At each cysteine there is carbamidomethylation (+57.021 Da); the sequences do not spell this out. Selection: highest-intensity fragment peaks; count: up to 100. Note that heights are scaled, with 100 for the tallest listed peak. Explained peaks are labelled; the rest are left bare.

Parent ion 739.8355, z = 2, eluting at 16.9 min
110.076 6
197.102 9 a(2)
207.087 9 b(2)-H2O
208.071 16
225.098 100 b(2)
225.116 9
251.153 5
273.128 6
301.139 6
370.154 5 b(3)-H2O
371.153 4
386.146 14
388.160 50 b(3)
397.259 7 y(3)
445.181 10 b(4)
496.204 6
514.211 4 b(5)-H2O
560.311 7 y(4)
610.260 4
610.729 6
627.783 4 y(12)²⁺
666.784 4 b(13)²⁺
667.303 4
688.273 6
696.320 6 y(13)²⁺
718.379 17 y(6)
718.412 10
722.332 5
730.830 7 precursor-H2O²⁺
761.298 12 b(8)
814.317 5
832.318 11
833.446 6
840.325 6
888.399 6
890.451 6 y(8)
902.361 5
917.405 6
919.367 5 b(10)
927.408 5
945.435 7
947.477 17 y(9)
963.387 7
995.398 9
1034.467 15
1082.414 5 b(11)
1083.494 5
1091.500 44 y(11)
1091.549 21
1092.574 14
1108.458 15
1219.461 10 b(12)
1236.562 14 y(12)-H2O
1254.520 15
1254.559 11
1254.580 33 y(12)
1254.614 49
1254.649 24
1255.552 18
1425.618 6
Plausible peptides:
1) SHYGSGGDGTYHLK [99%]
PTMs: none; Error: -1.5 ppm; Share of listed intensity explained: 51%; Backbone bonds with an ion: 11 of 13; Precursor neutral mass: 1477.656 Da; Order not fixed by the main ion series: G7-D8, G9-T10

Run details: Recorded for this sample: organism: Vespa mandarinia; material: venom sac (female wasp); extract: acetone-precipitated protein, SDS-PAGE in-gel tryptic digest. Digestion protease: trypsin. Mass spectrometer: TripleTOF 5600+.